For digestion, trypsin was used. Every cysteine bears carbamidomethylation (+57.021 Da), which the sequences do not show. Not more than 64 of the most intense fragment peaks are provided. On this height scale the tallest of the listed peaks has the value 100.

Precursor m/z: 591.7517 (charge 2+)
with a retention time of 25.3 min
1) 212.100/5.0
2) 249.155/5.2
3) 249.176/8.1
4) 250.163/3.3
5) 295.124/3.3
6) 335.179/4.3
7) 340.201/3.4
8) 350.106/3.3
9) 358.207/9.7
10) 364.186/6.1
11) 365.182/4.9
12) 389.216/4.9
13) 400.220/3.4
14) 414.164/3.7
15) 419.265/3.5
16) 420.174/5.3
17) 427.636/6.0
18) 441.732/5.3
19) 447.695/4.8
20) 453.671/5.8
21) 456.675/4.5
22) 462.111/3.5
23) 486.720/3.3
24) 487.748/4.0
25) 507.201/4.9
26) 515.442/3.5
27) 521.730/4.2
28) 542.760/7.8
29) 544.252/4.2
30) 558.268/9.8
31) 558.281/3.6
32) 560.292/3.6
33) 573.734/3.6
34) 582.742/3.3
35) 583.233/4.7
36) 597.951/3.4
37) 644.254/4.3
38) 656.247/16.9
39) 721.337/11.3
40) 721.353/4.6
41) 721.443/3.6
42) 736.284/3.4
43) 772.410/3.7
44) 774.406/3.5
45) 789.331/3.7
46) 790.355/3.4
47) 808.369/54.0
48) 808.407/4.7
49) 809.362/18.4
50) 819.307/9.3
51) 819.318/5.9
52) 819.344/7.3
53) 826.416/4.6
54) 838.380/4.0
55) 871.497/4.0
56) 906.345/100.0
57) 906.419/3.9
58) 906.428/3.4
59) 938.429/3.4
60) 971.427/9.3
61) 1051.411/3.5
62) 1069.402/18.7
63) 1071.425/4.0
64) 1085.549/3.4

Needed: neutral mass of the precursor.
Taking the proton mass 1.00728 off the m/z and then multiplying by 2 gives 1181.489 Da.

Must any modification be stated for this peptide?
Yes, this peptide carries phosphorylation on S6.

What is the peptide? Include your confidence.
IYSYMS[+79.9663]PNK (firm, 99%)

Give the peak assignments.
y3 +PNK at 358.207, y5 +MS[+79.9663] at 656.247, y6 +Y at 819.307, y7 +S at 906.345, y7++ at 453.671, y8 +Y at 1069.402, b3 +IYS at 364.186, y4-H2O at 507.201, y5-H3PO4 at 558.268, y6-H3PO4 at 721.337, y7-H3PO4 at 808.369, y8-H3PO4 at 971.427, y8-H2O at 1051.411, a2 at 249.155, precursor-H3PO4++ at 542.760, precursor-H2O++ at 582.742, precursor-NH3++ at 583.233, internal PN at 212.100, internal YSY at 414.164, internal YMS[+79.9663] at 462.111

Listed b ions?
b3.

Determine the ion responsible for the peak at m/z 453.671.
The ion observed at m/z 453.671 is y7++. It represents the last 7 residues (SYMSPNK), charge 2+.